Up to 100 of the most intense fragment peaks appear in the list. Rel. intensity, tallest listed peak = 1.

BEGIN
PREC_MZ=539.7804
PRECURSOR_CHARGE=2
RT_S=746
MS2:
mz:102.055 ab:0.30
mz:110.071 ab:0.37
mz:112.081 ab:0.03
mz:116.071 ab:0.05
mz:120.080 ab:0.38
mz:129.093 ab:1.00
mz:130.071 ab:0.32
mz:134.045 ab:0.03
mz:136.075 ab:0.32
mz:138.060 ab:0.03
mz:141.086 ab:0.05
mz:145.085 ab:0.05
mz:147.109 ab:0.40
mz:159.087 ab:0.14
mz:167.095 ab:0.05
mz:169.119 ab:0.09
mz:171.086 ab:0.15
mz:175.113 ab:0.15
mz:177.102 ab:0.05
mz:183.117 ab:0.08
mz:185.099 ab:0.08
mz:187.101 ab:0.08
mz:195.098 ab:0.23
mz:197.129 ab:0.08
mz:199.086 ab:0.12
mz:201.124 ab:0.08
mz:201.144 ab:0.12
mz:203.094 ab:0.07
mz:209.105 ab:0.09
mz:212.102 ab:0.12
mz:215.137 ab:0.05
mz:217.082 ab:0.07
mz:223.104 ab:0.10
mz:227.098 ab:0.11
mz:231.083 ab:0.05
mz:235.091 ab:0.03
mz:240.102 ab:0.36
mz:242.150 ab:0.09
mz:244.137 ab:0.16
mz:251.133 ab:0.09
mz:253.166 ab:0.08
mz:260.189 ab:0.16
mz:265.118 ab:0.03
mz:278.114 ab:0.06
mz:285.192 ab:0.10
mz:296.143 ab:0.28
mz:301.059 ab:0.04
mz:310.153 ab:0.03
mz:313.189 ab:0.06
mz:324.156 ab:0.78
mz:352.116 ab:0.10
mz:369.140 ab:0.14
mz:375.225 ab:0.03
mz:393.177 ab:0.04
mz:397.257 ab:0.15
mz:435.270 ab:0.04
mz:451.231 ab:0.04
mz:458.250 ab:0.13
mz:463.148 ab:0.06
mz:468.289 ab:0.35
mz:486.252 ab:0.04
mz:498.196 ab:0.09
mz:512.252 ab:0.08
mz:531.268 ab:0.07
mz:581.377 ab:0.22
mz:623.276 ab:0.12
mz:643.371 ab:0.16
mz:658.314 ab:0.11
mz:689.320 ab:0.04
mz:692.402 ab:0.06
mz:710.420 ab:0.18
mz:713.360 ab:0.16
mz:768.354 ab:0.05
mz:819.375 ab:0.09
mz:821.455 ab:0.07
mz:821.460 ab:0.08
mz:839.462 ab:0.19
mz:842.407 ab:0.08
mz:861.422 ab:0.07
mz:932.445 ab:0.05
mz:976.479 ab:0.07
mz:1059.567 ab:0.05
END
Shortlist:
1. [Gln->pyro-Glu]-QQEEIAHIK | 99%
Share of listed intensity explained: 26% | Bond coverage: 7 of 8 | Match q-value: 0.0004 | Neutral mass: 1077.546 Da
Peak labels: 397.257 [y3]; 468.289 [y4]; 581.377 [y5]; 710.420 [y6]; 839.462 [y7]; 240.102 [b2]; 369.140 [b3]; 819.375 [b7]; 932.445 [b8]; 692.402 [y6-H2O]; 821.455 [y7-H2O]; 352.116 [b3-NH3]; 212.102 [a2]; 531.268 [precursor-NH3^2]; 435.270 [internal IAHI]; 451.231 [internal EIAH]; 102.055 [Imm-E]; 110.071 [Imm-H]

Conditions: Proteins were cut into peptides with trypsin.